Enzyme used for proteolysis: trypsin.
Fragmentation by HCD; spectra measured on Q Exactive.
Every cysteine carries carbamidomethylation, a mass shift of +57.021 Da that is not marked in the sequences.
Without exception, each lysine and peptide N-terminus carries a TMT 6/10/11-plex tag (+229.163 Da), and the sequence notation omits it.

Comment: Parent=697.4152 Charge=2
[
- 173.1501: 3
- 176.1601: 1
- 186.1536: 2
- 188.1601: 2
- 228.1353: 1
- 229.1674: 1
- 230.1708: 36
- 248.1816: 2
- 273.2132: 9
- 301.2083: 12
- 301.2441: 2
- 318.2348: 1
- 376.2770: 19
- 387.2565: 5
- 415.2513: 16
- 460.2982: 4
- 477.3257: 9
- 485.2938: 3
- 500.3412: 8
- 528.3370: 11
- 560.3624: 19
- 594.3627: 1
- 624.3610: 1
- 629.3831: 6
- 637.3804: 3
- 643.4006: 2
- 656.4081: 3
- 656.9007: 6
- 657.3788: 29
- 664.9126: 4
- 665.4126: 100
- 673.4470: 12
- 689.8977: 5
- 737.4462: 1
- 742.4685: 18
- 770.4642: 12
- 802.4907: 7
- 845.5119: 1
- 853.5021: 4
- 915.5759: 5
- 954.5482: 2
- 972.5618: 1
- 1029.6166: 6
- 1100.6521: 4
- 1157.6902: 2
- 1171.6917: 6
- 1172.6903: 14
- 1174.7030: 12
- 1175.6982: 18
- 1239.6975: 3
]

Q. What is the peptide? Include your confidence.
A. ANLEIM[+15.9949]TK
Estimated confidence: 90%

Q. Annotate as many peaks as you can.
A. 230.17 = intact tag | 273.21 = a(1) | 301.21 = b(1) | 376.28 = y(1) | 387.26 = a(2) | 415.25 = b(2) | 460.30 = y(2)-NH3 | 477.33 = y(2) | 500.34 = a(3) | 528.34 = b(3) | 560.36 = y(3)-CH4SO | 624.36 = y(3) | 629.38 = a(4) | 657.38 = b(4) | 665.41 = precursor-CH4SO++ | 673.45 = y(4)-CH4SO | 737.45 = y(4) | 742.47 = a(5) | 770.46 = b(5) | 802.49 = y(5)-CH4SO | 853.50 = b(6)-CH4SO | 915.58 = y(6)-CH4SO | 954.55 = b(7)-CH4SO | 1029.62 = y(7)-CH4SO

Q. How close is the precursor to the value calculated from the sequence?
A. By calculation the m/z is 697.4099, which means an error of +7.6 ppm.